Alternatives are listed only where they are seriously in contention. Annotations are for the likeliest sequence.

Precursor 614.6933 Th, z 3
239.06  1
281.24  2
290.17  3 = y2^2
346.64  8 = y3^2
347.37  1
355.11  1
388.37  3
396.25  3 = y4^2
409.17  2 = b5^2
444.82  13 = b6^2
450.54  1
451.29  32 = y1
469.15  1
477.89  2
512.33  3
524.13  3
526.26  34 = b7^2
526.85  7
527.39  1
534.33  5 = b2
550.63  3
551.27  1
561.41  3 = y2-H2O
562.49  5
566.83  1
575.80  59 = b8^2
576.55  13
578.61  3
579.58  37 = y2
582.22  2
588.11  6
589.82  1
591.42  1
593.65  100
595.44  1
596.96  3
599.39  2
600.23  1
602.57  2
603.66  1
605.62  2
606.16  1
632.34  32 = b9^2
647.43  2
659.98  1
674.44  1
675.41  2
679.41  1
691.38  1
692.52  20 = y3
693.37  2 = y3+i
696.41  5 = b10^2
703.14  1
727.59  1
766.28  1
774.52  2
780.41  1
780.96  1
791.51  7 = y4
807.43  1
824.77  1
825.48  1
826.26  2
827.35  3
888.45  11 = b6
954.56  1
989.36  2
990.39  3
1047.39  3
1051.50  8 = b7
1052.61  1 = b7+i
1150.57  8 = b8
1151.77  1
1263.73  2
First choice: (+304.21)-TQPGEAYVIQK(+304.21)
Confidence: 99%
Runners-up: none found
PTMs: a TMTpro tag on the N-terminus and a TMTpro tag on K11
Molecular formula: C71[13C]14H138N16[15N]4O24
Precursor error: +2.0 ppm
Matched intensity: 58%
Cleavages seen: 7 of 10
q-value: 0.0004
Species: Mus musculus
Neutral mass: 1841.058 Da
Termini: one end was not made by the enzyme
Order taken from the database: T1-Q2, P3-E5

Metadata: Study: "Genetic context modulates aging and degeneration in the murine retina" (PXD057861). The sample is from Mus musculus. Conditions of this sample: material: retina; mixed conditions: nine mouse strains at 4, 12 and 18 months, both sexes, plus pooled carrier channel. Protein cleavage by trypsin. Fragmentation was carried out by CID, with Orbitrap Eclipse as the instrument. Fragment m/z values are accurate only to about 0.5.